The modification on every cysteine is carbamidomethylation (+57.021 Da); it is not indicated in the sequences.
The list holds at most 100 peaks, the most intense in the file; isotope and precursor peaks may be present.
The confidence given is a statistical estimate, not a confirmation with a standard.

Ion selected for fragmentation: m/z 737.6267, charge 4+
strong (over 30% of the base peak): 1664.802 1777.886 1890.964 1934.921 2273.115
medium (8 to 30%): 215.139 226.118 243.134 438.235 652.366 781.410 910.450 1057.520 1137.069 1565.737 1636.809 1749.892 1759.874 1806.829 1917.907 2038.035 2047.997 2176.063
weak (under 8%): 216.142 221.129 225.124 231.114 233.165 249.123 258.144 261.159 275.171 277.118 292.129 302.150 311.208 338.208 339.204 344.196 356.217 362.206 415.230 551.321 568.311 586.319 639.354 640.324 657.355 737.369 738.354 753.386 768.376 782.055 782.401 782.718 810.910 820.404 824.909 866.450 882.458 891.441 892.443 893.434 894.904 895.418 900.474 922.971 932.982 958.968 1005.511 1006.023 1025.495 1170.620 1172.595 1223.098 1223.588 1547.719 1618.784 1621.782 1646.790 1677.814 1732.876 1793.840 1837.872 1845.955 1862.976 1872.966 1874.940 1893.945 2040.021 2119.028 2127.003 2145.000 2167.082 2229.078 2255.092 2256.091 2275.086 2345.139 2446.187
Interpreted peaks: none
Peptide call: unidentified
Measured neutral mass: 2946.478 Da

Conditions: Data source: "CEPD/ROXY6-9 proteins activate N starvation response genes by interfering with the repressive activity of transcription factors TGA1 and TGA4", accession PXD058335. The sample was prepared from Arabidopsis thaliana. Experimental condition: strain: Col-0; material: root; treatment: biotin 150 µM, 1 h; extract: streptavidin pull-down of biotinylated proteins. Proteolysis: trypsin. Instrument = Q Exactive HF. Peaks come from MaxQuant's processed lists, in which most multiply charged fragments are given as 1+.